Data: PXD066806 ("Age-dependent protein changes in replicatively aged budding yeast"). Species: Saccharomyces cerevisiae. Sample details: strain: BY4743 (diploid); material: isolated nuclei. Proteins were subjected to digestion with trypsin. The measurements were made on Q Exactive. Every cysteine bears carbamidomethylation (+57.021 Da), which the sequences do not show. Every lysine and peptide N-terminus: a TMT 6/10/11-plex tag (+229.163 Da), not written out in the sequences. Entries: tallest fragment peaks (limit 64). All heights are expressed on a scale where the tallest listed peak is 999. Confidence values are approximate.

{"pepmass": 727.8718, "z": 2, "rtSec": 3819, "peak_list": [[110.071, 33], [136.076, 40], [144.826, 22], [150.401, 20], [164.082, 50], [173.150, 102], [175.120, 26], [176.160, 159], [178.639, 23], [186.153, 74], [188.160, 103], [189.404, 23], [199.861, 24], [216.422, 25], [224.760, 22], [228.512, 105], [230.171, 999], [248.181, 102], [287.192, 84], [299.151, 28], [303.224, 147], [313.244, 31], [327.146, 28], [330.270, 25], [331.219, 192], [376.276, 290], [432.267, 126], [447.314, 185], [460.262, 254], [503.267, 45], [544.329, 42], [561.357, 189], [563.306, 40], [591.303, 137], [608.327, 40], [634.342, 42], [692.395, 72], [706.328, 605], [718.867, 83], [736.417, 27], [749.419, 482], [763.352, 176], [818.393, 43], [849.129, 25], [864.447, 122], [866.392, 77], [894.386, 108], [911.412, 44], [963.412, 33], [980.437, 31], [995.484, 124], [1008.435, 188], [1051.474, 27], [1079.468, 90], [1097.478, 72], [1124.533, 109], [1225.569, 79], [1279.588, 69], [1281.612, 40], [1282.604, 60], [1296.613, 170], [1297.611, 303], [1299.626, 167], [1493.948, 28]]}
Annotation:
- 230.17: cleaved tag
- 303.22: a_1
- 331.22: b_1
- 376.28: y_1
- 432.27: a_2
- 447.31: y_2
- 460.26: b_2
- 544.33: y_3-NH3
- 561.36: y_3
- 563.31: a_3
- 591.30: b_3
- 692.40: y_4
- 706.33: b_4
- 718.87: p-H2O++
- 749.42: y_5
- 763.35: b_5
- 864.45: y_6
- 866.39: a_6
- 894.39: b_6
- 980.44: a_7
- 995.48: y_7
- 1008.44: b_7
- 1051.47: a_8
- 1079.47: b_8
- 1124.53: y_8
Top hit: TEMDGMNAK - secure, 99%
PTMs: only the fixed ones | Theoretical neutral mass: 1453.7311 Da | Bond coverage: 8 of 8 | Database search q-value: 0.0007 | Source protein: Cell division control protein 48 (CDC48, P25694) | Residues: 616-624 | Organism: Saccharomyces cerevisiae | Neutral mass: 1453.729 Da | Specificity: one end was not made by the enzyme | Order not shown by the fragments: none